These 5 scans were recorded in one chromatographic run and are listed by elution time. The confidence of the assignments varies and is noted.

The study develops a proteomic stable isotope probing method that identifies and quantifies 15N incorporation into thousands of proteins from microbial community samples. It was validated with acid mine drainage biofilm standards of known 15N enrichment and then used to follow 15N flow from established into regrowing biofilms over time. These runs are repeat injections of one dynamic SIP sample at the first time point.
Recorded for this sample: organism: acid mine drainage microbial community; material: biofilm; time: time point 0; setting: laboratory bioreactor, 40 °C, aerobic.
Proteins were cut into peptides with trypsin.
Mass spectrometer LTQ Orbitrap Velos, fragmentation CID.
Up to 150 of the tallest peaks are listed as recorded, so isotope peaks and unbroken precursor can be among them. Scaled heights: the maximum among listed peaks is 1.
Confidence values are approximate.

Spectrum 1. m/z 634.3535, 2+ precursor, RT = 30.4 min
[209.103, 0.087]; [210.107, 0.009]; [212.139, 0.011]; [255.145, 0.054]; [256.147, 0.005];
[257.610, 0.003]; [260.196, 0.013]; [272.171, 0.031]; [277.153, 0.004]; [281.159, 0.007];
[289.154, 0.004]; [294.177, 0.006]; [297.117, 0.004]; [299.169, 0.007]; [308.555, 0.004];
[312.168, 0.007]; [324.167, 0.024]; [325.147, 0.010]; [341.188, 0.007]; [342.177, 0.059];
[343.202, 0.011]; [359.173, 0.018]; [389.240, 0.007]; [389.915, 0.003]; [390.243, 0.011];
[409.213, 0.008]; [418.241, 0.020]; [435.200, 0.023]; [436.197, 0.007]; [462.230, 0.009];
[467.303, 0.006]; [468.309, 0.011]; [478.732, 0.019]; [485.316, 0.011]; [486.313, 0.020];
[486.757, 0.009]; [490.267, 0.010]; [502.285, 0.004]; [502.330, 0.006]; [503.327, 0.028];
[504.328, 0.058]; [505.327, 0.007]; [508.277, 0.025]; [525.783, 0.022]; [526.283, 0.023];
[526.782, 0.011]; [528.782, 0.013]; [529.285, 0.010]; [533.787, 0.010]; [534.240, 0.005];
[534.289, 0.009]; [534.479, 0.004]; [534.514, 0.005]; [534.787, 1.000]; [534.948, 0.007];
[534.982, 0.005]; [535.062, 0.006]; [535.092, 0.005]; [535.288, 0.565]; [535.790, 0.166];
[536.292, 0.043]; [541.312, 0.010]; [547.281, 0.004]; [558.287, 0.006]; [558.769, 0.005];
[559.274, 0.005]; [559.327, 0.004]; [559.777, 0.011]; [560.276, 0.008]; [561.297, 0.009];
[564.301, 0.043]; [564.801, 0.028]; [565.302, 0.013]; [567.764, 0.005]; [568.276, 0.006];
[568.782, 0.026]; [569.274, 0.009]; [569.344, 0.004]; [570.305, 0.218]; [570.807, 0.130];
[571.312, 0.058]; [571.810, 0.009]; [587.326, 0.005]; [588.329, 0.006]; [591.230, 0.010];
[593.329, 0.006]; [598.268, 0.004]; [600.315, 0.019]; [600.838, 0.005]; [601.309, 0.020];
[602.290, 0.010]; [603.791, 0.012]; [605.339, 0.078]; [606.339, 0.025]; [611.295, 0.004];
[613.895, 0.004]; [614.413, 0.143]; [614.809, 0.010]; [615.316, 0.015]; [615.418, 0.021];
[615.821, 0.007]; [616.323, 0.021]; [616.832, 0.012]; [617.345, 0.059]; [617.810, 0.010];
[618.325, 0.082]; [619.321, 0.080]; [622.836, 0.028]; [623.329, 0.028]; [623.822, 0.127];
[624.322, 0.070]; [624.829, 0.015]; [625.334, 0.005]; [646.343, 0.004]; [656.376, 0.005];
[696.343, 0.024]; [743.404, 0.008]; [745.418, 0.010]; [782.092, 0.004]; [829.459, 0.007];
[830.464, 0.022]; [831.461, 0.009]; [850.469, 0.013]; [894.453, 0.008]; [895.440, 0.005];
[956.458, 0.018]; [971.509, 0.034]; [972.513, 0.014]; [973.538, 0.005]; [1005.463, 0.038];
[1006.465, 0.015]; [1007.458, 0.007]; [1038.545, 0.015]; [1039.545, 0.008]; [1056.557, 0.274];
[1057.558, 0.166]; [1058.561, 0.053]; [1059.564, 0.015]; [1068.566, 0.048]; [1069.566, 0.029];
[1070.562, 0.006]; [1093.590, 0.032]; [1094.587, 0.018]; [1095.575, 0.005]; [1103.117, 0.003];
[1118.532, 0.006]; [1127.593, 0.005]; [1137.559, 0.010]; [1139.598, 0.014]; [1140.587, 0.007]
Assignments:
y3 +KDR	418.241
y4 +E	547.281
y5 +V	646.343
y6 +V	745.418
y8 +PE	971.509
y9 +P	1068.566
y9^2	534.787
y10 +A	1139.598
y10^2	570.305
b8	850.469
b10 +KD	1093.590
y9-H2O^2	525.783
y10-H2O^2	561.297
y9-H2O^2+i	526.283
y9-H2O^2+2i	526.782
y10^2+i	570.807
y10^2+2i	571.312
y10^2+3i	571.810
y8+i	972.513
y9+i	1069.566
y9+2i	1070.562
b10+i	1094.587
Likeliest peptide: KAPPEVVEKDR (0.80)

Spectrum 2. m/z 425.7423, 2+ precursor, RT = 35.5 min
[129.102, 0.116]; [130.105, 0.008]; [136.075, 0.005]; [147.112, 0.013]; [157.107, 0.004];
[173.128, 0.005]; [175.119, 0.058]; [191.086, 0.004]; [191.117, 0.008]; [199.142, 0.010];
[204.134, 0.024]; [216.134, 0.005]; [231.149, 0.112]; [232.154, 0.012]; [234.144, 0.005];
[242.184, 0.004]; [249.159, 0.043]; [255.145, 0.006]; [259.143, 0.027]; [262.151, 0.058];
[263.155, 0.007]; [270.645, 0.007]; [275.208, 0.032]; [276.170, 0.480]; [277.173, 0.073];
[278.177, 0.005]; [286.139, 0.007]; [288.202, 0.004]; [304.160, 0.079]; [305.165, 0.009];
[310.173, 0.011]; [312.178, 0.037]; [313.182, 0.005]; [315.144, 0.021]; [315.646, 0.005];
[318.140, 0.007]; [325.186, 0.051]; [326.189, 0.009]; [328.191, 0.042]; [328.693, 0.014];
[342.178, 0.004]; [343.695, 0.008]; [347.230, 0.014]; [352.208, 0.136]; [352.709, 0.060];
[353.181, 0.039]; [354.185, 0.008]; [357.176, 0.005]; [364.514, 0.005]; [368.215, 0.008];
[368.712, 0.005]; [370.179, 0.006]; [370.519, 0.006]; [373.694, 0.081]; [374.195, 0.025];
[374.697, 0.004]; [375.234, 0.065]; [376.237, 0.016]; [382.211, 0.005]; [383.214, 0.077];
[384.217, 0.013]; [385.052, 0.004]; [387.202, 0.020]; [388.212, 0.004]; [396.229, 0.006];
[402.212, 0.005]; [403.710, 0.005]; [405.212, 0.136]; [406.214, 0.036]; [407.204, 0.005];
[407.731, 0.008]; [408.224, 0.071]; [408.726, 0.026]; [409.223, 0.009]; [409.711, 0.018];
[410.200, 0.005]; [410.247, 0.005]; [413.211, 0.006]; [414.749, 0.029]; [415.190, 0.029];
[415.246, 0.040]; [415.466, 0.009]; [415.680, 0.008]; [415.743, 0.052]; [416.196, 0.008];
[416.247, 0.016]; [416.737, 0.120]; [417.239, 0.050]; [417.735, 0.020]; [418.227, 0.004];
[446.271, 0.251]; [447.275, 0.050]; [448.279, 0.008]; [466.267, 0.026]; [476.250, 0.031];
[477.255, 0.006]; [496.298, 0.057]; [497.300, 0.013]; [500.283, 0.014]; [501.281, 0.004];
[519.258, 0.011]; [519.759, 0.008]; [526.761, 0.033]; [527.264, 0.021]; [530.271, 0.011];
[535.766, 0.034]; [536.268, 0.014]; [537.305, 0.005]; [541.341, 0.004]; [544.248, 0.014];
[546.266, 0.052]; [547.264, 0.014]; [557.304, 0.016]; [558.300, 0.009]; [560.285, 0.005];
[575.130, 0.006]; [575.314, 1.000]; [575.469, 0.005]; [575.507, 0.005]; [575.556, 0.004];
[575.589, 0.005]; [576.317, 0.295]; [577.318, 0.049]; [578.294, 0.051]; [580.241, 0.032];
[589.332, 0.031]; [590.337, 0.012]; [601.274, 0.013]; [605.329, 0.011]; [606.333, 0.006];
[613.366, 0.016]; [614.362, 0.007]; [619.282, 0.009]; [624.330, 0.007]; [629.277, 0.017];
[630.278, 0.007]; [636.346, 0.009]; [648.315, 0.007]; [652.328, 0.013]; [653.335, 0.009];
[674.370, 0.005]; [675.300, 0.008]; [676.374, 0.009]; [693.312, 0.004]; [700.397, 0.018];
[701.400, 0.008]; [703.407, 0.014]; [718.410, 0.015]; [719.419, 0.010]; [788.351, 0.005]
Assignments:
y1 +R	175.119
y2 +S	262.151
y3 +I	375.234
y4 +A	446.271
y5 +E	575.314
y6 +K	703.407
y6^2	352.208
b2 +FK	276.170
b3 +E	405.212
b4 +A	476.250
b5 +I	589.332
y1-H2O	157.107
y5-H2O	557.304
y6-NH3^2	343.695
b2-NH3	259.143
b3-H2O	387.202
p-H2O^2	416.737
y2+i	263.155
b2+i	277.173
b2+2i	278.177
y6^2+i	352.709
y3+i	376.237
b3+i	406.214
p-H2O^2+i	417.239
y4+i	447.275
y4+2i	448.279
b4+i	477.255
b5+i	590.337
Likeliest peptide: FKEAISR (0.95)
Matched intensity: 53%; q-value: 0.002

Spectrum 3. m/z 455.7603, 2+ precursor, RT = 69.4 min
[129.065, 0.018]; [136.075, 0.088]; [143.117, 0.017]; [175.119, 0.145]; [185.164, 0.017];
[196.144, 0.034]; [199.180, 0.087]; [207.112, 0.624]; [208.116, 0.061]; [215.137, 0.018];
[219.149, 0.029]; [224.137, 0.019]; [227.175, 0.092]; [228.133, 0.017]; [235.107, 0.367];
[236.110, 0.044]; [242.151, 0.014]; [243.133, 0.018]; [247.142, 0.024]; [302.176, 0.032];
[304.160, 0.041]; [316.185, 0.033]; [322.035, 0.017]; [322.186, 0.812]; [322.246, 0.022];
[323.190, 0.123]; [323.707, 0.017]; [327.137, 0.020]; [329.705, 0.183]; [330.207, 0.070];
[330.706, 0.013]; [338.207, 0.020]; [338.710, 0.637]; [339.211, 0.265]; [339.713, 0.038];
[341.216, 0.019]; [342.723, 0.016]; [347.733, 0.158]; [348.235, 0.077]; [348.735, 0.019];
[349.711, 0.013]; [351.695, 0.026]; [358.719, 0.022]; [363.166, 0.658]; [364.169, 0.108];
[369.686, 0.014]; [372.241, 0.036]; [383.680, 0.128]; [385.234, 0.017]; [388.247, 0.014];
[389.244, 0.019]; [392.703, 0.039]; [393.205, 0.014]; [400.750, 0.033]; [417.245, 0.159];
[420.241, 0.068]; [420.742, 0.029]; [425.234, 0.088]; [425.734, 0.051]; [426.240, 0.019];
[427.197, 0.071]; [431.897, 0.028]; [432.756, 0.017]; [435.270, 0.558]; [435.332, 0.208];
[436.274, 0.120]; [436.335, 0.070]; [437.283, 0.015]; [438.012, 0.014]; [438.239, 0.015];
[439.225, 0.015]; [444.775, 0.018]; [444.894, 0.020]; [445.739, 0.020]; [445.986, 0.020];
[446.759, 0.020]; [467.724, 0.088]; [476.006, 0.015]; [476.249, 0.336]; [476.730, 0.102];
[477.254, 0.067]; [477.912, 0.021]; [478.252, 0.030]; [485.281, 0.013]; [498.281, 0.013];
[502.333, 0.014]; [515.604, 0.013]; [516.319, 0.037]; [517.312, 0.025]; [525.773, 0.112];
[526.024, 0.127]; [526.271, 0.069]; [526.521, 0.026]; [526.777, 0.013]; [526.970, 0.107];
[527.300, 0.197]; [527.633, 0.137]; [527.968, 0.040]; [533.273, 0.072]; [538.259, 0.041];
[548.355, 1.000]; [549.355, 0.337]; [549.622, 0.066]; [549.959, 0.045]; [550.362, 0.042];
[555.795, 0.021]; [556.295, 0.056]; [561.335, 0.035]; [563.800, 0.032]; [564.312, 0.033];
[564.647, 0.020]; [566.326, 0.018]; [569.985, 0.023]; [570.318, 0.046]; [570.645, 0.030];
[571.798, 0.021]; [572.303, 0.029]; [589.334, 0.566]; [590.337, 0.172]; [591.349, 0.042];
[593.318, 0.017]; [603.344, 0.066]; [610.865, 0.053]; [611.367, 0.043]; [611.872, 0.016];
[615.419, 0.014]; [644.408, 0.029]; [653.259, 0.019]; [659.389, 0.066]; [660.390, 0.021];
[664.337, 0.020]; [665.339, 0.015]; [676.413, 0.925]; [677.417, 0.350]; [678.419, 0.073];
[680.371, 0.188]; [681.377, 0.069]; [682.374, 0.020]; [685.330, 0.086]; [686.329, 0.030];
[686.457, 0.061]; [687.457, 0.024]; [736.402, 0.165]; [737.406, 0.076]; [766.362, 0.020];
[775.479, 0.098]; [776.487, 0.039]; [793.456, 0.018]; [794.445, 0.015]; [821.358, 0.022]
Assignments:
y1 +R	175.119
y2 +F	322.186
y3 +L	435.270
y4 +I	548.355
y5 +Q	676.413
y5^2	338.710
y6^2 +Y	420.241
b2 +AY	235.107
b3 +Q	363.166
b4 +I	476.249
b5 +L	589.334
b6 +F	736.402
y5-NH3	659.389
b5-NH3	572.303
a2	207.112
a5	561.335
p-H2O^2	446.759
IL-CO internal	199.180
IL internal	227.175
QI internal	242.151
immonium Y	136.075
a2+i	208.116
b2+i	236.110
y2+i	323.190
y5^2+i	339.211
y5^2+2i	339.713
b3+i	364.169
y6^2+i	420.742
y3+i	436.274
b4+i	477.254
y4+i	549.355
y4+2i	550.362
b5+i	590.337
y5-NH3+i	660.390
y5+i	677.417
y5+2i	678.419
b6+i	737.406
Likeliest peptide: AYQILFR (0.40); AYQLLFR (0.40)

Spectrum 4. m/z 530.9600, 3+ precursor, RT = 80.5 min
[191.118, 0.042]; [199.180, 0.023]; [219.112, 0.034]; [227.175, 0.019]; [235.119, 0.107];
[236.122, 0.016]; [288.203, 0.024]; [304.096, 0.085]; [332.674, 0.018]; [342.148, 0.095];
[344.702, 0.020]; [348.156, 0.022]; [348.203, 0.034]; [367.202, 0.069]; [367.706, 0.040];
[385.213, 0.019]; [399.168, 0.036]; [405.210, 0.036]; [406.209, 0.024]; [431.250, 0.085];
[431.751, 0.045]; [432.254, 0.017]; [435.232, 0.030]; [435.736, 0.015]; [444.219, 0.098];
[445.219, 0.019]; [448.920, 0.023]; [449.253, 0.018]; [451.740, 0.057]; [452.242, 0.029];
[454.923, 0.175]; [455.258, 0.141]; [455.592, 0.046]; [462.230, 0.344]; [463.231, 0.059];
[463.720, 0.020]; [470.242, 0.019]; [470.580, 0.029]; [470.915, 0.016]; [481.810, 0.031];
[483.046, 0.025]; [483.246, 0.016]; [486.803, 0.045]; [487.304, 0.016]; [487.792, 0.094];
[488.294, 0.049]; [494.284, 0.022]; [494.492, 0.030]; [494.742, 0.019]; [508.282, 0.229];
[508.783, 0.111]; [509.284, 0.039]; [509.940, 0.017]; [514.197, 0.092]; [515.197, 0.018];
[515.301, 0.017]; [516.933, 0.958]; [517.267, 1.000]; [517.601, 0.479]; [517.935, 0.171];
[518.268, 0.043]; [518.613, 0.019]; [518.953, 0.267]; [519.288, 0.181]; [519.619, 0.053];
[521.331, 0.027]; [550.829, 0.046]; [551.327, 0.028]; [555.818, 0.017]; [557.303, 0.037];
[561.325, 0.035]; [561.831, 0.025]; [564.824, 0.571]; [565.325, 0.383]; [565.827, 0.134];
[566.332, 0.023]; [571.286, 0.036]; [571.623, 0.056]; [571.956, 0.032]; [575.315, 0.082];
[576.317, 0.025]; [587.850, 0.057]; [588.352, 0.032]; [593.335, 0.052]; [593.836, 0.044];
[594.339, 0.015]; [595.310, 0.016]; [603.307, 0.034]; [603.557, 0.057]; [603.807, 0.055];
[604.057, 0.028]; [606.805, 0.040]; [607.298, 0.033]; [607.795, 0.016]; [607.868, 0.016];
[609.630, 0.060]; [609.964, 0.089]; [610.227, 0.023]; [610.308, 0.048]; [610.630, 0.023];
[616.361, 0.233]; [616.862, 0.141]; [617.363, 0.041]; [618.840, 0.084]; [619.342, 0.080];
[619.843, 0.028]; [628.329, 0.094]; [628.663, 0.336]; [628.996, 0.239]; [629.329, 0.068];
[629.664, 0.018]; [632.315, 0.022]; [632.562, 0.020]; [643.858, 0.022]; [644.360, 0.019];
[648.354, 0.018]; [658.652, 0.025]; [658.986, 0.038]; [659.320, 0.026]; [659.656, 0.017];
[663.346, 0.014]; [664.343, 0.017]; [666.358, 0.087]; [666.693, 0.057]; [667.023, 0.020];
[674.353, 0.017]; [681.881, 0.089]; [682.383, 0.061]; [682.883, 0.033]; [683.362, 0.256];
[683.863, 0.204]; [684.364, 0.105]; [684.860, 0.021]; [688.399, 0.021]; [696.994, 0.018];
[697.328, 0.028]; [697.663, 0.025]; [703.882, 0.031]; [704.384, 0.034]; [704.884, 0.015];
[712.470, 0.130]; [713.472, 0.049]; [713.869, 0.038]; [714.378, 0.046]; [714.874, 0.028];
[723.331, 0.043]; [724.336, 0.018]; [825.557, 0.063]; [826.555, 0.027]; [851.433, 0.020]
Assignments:
y2 +IR	288.203
y6	712.470
y7 +L	825.557
y8^2 +H	481.810
y10^2 +DP	587.850
y11^2 +G	616.361
y12^2 +M	681.881
y12^3	454.923
y9-H2O^2	521.331
b3-H2O	342.148
b4-H2O	399.168
b5-H2O	514.197
y12^3+i	455.258
y12^3+2i	455.592
b5-H2O+i	515.197
y10^2+i	588.352
y11^2+i	616.862
y11^2+2i	617.363
y12^2+i	682.383
y12^2+2i	682.883
y6+i	713.472
y7+i	826.555
Likeliest peptide: EVMGDPHLPTLLIR (0.90)
Matched intensity: 14%; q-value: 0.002

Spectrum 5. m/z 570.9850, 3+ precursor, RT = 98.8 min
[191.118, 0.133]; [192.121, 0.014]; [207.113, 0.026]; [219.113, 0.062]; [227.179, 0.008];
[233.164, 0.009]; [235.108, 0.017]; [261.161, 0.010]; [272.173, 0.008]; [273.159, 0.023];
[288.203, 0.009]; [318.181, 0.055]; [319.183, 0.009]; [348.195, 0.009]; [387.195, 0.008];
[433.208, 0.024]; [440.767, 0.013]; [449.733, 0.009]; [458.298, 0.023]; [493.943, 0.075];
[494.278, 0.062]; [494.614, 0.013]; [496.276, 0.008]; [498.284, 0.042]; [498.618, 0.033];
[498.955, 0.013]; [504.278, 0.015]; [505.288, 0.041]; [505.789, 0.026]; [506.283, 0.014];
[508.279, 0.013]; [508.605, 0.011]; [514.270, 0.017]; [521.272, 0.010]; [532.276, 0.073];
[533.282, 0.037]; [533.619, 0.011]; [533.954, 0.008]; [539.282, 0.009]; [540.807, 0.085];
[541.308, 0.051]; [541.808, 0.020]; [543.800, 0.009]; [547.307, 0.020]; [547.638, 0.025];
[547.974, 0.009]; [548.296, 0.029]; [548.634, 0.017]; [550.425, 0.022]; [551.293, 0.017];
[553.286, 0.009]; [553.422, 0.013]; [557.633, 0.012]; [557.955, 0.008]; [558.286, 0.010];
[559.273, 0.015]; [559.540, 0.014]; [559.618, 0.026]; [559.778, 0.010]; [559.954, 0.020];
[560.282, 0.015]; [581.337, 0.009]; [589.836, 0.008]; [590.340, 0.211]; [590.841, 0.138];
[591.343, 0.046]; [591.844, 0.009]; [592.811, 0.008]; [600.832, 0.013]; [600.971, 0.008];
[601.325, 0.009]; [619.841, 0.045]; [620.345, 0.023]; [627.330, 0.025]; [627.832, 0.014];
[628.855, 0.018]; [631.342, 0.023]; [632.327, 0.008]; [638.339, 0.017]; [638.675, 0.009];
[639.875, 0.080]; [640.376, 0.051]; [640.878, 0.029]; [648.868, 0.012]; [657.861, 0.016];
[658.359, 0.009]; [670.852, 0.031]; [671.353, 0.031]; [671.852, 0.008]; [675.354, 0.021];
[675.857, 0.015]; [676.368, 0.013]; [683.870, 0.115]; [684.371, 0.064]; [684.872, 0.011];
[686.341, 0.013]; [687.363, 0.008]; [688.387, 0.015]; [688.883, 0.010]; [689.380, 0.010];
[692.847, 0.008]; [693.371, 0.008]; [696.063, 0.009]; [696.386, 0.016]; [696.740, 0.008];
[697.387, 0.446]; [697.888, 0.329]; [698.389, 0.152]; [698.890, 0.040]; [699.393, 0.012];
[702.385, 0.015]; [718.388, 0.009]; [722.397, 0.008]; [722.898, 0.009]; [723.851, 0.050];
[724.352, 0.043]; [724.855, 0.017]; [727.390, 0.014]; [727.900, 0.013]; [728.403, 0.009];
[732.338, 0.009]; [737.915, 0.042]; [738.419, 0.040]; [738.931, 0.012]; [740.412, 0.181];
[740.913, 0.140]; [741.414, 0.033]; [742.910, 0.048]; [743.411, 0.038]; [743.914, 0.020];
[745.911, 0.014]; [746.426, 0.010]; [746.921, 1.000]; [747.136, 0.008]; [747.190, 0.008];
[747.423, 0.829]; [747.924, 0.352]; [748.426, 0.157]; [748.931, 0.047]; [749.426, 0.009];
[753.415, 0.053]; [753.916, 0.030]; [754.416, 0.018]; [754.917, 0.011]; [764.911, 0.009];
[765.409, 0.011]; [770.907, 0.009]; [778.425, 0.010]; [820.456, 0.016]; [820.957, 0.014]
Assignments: nothing assigned
Likeliest peptide: none found